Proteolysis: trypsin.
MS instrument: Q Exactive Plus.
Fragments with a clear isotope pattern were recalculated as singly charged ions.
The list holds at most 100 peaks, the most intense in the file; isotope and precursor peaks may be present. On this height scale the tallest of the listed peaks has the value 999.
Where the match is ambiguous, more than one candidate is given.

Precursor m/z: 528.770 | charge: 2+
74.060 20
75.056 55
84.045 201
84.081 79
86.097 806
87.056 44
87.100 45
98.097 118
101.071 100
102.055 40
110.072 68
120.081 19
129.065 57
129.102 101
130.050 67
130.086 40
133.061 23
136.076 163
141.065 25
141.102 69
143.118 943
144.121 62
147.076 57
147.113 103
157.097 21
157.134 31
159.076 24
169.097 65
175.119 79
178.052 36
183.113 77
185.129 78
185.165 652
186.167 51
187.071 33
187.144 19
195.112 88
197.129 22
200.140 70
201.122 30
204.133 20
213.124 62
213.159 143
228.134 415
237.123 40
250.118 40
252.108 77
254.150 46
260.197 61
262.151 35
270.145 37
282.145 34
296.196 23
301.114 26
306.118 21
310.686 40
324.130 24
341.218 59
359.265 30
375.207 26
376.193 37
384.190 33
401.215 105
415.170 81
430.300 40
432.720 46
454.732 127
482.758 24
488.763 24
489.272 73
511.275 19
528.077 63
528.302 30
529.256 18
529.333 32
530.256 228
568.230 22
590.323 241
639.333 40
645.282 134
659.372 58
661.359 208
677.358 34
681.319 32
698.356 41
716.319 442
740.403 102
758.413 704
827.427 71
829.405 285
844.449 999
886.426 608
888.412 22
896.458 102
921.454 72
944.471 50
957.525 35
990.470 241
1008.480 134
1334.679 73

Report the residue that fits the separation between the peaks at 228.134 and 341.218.
That is a gap of 113.084, so it matches leucine or isoleucine (L/I) (residue mass 113.084).

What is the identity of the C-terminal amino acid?
The residue is arginine (R).

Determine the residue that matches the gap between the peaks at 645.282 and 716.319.
The difference is 71.037, which corresponds to alanine (A), residue mass 71.037.

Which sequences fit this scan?
[+57.0215]-IGIADEPER
Estimated confidence: fairly high

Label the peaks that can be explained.
E-H2O immonium = 84.045; L/I immonium = 86.097; L/I immonium iso1 = 87.100; E immonium = 102.055; a1 = 143.118; a1 iso1 = 144.121; y1 = 175.119; a2 = 200.140; b2 = 228.134; b3 = 341.218; y3-NH3 = 384.190; y3 = 401.215; y5 = 645.282; y6 = 716.319; y7 = 829.405; y8 = 886.426

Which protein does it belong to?
Hypothetical lipoprotein (Fjoh_0248, A5FND4), residues 89 to 97.

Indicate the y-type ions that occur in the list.
y1, y3, y5, y6, y7 and y8.

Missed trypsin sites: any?
No site was missed.